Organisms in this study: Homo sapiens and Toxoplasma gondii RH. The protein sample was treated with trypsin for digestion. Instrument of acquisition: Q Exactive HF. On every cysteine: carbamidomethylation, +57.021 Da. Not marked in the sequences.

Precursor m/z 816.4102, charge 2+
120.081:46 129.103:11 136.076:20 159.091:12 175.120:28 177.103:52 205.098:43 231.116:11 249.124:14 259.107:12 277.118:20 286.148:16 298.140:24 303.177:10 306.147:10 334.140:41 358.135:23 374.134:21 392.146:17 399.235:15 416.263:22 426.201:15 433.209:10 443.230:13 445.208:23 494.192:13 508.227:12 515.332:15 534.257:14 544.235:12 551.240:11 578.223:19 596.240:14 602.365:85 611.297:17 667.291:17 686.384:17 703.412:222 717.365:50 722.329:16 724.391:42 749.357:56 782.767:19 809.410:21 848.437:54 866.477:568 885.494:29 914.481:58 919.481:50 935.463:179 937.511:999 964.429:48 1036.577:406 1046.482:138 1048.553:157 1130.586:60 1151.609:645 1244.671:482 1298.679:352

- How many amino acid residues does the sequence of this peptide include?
  Residue count: 14.

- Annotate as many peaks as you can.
  937.51 is y8+, 1151.61 is y10+, 866.48 is y7+, 1036.58 is y9+, 1298.68 is y11+, 703.41 is y6+, 602.37 is y5+, 177.10 is a2+, 120.08 is imm(F), 205.10 is b2+, 334.14 is b3+, 175.12 is y1+, 416.26 is y3+, 374.13 is internal-EFD-H2O, 136.08 is imm(Y), 277.12 is internal-FE, 578.22 is b5-H2O+, 686.38 is y6-NH3+, 392.15 is internal-EFD, 286.15 is y2-NH3+, 515.33 is y4+, 399.24 is y3-NH3+, 596.24 is b5+, 249.12 is internal-FE-CO, 259.11 is internal-FE-H2O, 306.15 is a3+, 303.18 is y2+, 433.21 is internal-FDVA

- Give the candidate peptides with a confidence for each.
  {"GFEFDVAYTSVLQR": "very strong"}

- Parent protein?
  Phosphoglycerate mutase (TGVEG_297060, A0A125YK30, Toxoplasma gondii), residues 138 to 151; it is shared, with other genes numbering 1.